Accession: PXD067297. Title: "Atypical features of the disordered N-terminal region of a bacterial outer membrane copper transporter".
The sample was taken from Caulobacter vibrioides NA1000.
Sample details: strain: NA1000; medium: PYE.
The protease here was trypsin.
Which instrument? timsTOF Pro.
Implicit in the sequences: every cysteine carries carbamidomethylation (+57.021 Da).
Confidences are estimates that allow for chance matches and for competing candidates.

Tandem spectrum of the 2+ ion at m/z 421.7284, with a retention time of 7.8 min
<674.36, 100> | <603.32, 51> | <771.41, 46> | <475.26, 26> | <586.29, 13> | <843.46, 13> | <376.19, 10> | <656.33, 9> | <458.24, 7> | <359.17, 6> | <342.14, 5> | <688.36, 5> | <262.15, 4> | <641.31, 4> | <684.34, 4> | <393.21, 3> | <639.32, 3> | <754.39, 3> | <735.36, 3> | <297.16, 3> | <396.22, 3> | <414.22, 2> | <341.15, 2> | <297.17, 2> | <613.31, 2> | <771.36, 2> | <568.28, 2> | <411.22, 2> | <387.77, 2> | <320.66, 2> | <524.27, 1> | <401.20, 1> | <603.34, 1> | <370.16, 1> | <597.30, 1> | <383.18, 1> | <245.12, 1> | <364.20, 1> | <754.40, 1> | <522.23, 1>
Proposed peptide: APAQVNSR (near certain, 99%)
Modified residues: none
Monoisotopic mass: 841.4406 Da
Backbone bonds with an ion: 6 of 7
Protein's organism: Caulobacter vibrioides
Precursor neutral mass: 841.442 Da
Order taken from the database: S7-R8
Ion assignments: 262.15 [y2], 376.19 [y3], 475.26 [y4], 603.32 [y5], 674.36 [y6], 771.41 [y7], 245.12 [y2-NH3], 359.17 [y3-NH3], 458.24 [y4-NH3], 586.29 [y5-NH3], 754.39 [y7-NH3], 297.16 [internal PAQ], 396.22 [internal PAQV], 597.30 [internal PAQVNS]